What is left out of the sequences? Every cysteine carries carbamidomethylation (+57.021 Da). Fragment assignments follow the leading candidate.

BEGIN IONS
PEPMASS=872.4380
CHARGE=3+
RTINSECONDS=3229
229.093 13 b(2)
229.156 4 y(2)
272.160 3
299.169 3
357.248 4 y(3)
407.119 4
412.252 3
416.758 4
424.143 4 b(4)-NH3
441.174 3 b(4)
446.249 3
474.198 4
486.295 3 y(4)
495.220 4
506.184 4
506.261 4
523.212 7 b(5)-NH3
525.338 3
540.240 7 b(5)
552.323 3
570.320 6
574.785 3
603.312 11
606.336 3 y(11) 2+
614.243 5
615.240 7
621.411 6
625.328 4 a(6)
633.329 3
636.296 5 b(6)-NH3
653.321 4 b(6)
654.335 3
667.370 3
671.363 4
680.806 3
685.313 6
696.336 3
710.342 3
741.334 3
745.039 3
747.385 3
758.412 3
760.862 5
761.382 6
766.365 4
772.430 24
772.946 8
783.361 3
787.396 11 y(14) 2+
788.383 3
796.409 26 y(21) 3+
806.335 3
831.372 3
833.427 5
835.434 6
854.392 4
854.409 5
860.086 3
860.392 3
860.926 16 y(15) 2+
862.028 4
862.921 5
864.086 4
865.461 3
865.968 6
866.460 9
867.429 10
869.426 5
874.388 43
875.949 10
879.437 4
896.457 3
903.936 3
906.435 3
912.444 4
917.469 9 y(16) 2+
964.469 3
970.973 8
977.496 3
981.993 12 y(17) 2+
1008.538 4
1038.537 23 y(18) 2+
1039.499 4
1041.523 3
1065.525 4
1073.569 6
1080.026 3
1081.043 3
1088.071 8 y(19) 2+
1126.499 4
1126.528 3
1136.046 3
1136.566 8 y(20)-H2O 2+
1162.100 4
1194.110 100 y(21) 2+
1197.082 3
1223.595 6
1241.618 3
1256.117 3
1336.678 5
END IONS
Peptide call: NNPDVLELFNTM(+15.99)KPNESAVEKPL (99%)
PTMs: oxidation on M12
Chemical formula: C114H183N29O39S
Precursor error: -1.0 ppm
Bonds covered: 11 of 22
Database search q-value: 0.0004
Neutral mass: 2614.292 Da
Termini: one end was not made by the enzyme

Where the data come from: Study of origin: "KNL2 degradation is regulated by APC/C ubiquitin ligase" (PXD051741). The sample was sourced from Arabidopsis thaliana. Conditions of this sample: extract: IgG bead affinity purification, in-gel tryptic digest. The sample was digested using trypsin. Tandem mass spectra were obtained on maXis.